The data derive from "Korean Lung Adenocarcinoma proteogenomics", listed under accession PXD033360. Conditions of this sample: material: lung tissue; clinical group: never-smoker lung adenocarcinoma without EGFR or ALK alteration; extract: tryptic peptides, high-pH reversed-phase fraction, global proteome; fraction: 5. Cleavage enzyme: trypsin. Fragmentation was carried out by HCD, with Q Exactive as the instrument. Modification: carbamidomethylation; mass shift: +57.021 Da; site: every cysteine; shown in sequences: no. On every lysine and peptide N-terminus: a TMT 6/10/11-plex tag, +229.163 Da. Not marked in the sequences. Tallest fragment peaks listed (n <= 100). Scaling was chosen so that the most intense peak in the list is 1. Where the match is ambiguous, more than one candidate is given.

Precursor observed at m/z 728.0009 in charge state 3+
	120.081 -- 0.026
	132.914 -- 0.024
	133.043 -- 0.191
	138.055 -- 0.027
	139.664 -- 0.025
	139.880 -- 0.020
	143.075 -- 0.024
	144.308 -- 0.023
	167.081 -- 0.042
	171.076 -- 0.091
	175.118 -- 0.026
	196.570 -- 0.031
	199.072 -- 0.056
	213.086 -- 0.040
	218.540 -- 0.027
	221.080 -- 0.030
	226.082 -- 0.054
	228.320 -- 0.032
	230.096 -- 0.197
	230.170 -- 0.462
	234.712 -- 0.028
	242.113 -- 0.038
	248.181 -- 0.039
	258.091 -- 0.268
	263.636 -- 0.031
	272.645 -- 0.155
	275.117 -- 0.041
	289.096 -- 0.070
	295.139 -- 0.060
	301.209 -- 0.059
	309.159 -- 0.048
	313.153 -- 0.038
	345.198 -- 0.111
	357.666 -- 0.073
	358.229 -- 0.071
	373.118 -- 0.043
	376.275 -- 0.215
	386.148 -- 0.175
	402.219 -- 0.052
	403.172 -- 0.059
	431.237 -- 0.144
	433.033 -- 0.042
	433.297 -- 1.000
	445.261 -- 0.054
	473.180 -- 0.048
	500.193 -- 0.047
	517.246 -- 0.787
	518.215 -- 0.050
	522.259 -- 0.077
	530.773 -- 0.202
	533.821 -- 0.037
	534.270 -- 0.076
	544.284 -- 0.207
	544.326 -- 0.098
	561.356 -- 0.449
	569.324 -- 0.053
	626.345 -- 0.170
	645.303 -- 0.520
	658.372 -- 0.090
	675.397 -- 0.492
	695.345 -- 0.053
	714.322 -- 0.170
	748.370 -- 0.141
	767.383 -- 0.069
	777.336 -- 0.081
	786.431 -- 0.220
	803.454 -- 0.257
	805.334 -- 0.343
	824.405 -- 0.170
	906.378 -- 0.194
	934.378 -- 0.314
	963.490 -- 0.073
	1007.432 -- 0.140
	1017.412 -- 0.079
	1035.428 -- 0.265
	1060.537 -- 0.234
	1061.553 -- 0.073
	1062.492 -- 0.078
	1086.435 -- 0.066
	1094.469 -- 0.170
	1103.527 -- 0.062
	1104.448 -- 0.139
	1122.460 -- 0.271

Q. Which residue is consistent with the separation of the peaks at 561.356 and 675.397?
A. The two peaks differ by 114.041; this matches asparagine (N), residue mass 114.043.

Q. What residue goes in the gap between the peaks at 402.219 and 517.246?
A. For a gap of 115.027, the match is aspartate (D), with residue mass 115.027.

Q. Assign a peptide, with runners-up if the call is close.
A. DGDQCETSPCQNQGK
Est. probability: 99%

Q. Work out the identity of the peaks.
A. 433.297 = y2, 517.246 = b3, 645.303 = b4, 675.397 = y4, 230.170 = cleaved tag, 561.356 = y3, 805.334 = b5, 934.378 = b6, 1122.460 = b8, 258.091 = int PC, 1035.428 = b7, 803.454 = y5, 1060.537 = y7, 786.431 = y5-17, 376.275 = y1, 530.773 = y7^2+, 230.096 = int PC-28, 906.378 = a6, 133.043 = immonium C(cam), 386.148 = int PCQ, 1094.469 = a8, 1007.432 = a7, 1104.448 = b8-18, 345.198 = b1, 544.326 = y3-17, 658.372 = y4-17, 777.336 = a5, 1017.412 = b7-18, 522.259 = y7-17^2+, 963.490 = y6, 289.096 = int QC, 402.219 = b2, 473.180 = int SPCQ, 500.193 = int PCQN

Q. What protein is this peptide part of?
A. Coagulation factor X (F10, P00742), residues 86 to 100.